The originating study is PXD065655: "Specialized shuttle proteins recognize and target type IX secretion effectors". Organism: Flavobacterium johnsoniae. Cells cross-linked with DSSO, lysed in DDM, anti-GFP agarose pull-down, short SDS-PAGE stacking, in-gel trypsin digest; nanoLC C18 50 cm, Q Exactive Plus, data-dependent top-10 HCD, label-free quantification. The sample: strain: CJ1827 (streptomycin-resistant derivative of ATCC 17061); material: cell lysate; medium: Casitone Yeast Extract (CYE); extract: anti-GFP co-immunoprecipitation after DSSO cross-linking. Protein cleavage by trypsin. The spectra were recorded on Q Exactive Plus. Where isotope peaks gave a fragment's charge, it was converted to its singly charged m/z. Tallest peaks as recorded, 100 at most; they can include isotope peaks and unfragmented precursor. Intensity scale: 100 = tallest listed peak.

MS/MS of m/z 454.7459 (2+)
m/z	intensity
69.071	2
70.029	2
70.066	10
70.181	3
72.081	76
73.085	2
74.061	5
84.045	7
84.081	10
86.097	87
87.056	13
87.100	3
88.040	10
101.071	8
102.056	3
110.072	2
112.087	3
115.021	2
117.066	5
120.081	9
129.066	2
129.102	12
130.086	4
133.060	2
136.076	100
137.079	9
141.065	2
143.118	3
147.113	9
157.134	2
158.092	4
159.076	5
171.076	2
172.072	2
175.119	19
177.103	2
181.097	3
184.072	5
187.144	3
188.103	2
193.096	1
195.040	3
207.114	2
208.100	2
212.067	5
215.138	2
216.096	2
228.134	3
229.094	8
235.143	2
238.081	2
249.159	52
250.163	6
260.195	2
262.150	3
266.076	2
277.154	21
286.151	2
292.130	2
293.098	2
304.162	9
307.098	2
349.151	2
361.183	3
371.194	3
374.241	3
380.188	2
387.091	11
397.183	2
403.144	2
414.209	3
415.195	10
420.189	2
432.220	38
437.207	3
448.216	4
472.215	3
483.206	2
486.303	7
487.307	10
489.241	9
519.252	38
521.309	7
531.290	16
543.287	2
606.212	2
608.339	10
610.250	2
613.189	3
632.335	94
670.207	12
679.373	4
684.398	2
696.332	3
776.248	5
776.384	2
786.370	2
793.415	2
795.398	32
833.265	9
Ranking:
1. IYIAE(+57.02)SR (90%)
Elemental formula: C40H65N11O13 | Monoisotopic mass: 907.4763 Da | Matched intensity: 50% | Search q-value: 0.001 | Stretches of unproven order: none
Peaks accounted for:
  175.119 y1
  262.150 y2
  448.216 y3
  519.252 y4
  632.335 y5
  795.398 y6
  277.154 b2
  158.092 y1-NH3
  249.159 a2
  371.194 internal IAE(+57.02)
  86.097 immonium L/I
  112.087 immonium R-NH3
  136.076 immonium Y
  87.100 immonium L/I iso1
  137.079 immonium Y iso1
  250.163 a2 iso1